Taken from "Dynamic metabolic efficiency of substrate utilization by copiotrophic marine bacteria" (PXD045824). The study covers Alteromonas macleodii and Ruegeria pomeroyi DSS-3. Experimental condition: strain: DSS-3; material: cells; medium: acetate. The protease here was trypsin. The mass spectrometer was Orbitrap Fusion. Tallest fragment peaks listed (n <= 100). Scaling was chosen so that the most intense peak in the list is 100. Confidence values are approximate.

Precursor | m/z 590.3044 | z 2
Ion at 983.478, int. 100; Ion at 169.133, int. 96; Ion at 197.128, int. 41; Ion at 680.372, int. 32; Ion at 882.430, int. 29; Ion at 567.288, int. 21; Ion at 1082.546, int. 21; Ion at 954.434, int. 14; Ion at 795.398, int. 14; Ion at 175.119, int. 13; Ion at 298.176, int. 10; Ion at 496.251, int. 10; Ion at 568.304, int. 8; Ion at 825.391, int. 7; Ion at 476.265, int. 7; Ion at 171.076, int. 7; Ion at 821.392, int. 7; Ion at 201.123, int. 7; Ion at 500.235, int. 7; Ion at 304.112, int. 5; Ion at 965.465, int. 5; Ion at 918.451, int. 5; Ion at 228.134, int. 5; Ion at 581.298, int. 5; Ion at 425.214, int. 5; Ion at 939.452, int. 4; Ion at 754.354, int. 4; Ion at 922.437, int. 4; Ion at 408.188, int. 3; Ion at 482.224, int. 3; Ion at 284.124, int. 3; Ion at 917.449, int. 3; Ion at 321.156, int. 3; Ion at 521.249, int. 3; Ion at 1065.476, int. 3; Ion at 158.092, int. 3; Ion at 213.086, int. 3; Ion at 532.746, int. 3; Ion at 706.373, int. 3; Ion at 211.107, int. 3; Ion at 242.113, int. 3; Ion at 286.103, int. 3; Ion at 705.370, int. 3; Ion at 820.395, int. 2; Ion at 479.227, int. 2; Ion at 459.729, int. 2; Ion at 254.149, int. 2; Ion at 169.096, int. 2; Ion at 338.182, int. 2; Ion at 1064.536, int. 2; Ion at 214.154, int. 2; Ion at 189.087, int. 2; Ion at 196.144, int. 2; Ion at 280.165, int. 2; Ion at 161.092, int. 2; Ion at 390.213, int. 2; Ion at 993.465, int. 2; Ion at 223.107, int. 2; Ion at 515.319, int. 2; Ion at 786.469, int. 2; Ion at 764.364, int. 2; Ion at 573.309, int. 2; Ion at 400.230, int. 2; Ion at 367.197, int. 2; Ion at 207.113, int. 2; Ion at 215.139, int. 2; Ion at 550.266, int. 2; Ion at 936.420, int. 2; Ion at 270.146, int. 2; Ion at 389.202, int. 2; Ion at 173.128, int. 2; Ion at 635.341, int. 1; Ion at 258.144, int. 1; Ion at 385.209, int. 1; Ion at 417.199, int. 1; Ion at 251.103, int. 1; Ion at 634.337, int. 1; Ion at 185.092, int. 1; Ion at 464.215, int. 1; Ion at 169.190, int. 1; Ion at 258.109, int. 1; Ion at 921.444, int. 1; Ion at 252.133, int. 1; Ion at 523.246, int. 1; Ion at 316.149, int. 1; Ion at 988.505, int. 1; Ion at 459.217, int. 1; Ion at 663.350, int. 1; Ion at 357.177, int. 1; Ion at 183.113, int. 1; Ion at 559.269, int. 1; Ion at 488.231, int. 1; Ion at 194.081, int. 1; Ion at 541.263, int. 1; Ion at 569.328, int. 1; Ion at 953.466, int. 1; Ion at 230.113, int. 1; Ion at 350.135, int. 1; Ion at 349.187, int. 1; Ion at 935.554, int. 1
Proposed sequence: PVTSDIAASYR, 0.99
PTMs: none
Elemental formula: C51H82N14O18
Monoisotopic mass: 1178.5932 Da
Error: +0.9 ppm
Share of listed intensity explained: 74%
Backbone bonds with an ion: 10 of 10
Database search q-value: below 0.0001
Protein: Yip1 domain-containing protein (SPO2016, Q5LRV7)
Measured neutral mass: 1178.594 Da
Residues the ladder does not order: none
Explained peaks: 175.119 y1 | 338.182 y2 | 425.214 y3 | 496.251 y4 | 567.288 y5 | 680.372 y6 | 795.398 y7 | 882.430 y8 | 983.478 y9 | 1082.546 y10 | 197.128 b2 | 298.176 b3 | 385.209 b4 | 500.235 b5 | 158.092 y1-NH3 | 321.156 y2-NH3 | 408.188 y3-NH3 | 479.227 y4-NH3 | 550.266 y5-NH3 | 663.350 y6-NH3 | 389.202 y7-H2O(2+) | 965.465 y9-H2O | 1064.536 y10-H2O | 280.165 b3-H2O | 367.197 b4-H2O | 482.224 b5-H2O | 169.133 a2 | 581.298 precursor-H2O(2+) | 173.128 int(VT-CO) | 183.113 int(VT-H2O) | 201.123 int(VT) | 223.107 int(SY-CO) | 230.113 int(AAS) | 251.103 int(SY) | 286.103 int(TSD-H2O) | 304.112 int(TSD) | 316.149 int(SDI) | 417.199 int(TSDI)
Likely interfering peptide: TSAPDALMSGAR/2 at m/z 588.79, with 189.087 b2 | 357.177 b4 | 521.249 y5 | 634.337 y6 | 705.370 y7 | 820.395 y8 | 917.449 y9